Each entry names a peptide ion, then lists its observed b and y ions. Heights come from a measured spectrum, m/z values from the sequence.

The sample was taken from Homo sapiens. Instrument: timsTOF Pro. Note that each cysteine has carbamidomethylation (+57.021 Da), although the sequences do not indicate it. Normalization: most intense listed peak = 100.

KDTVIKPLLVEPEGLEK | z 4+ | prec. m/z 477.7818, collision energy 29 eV
```
[444.245, 61] b4
[446.261, 100] y4
[557.329, 33] b5
[575.304, 35] y5
[672.356, 72] y6
[685.424, 78] b6
[782.471, 53] y14^2
[895.561, 38] b8
[900.467, 14] y8
[1013.551, 25] y9
```

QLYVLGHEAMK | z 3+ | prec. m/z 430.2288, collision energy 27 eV
```
[406.227, 96] b7^2
[478.233, 96] y4
[615.292, 100] y5
[672.313, 55] y6
[785.397, 90] y7
[884.466, 62] y8
[1047.529, 82] y9
```

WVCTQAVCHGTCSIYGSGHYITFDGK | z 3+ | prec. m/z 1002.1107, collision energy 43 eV
```
[286.155, 100] b2
[319.161, 49] y3
[446.186, 30] b3
[547.233, 17] b4
[567.277, 36] y5
[591.283, 63] y11^2
[672.815, 53] y12^2
[675.292, 38] b5
[680.361, 27] y6
[830.855, 32] b14^2
[843.425, 25] y7
[845.397, 56] b7
[940.897, 39] b16^2
[1000.452, 4] y18^2
[1037.505, 35] y9
[1080.467, 63] y19^2
[1081.454, 41] b19^2
[1130.001, 36] y20^2
[1162.985, 40] b20^2
[1165.520, 69] y21^2
[1181.559, 64] y11
[1219.527, 38] b21^2
[1229.549, 42] y22^2
[1344.622, 60] y12
[1401.099, 38] b24^2
```

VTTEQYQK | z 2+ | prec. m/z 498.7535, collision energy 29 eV
```
[431.214, 74] b4
[438.235, 70] y3
[559.272, 42] b5
[566.293, 77] y4
[695.336, 31] y5
[796.384, 40] y6
[897.431, 100] y7
```

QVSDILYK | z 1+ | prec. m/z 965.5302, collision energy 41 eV
```
[423.260, 81] y3
[430.193, 82] b4
[543.277, 100] b5
[656.361, 73] b6
[819.425, 47] b7
```

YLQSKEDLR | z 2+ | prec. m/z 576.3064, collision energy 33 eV
```
[288.203, 54] y2
[403.230, 100] y3
[532.273, 93] y4
[660.367, 78] y5
[864.410, 46] b7
[977.494, 50] b8
```

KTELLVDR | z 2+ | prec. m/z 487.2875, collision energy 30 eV
```
[290.146, 100] y2
[389.214, 28] y3
[472.277, 67] b4
[502.298, 52] y4
[615.382, 50] y5
[744.425, 50] y6
[845.473, 50] y7
```

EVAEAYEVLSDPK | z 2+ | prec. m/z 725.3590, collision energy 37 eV
```
[244.166, 100] y2
[359.193, 48] y3
[559.309, 40] y5
[658.377, 48] y6
[787.420, 53] y7
[792.341, 21] b7
[950.483, 65] y8
[1021.520, 63] y9
[1221.600, 35] y11
```

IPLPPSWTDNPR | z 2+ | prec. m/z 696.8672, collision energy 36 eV
```
[211.144, 77] b2
[272.172, 67] y2
[386.215, 48] y3
[421.281, 52] b4
[501.242, 38] y4
[605.366, 100] b6
[788.369, 23] y6
[875.401, 41] y7
[972.453, 38] y8
[1007.520, 42] b9
[1069.506, 80] y9
[1182.590, 57] y10
[1279.643, 37] y11
```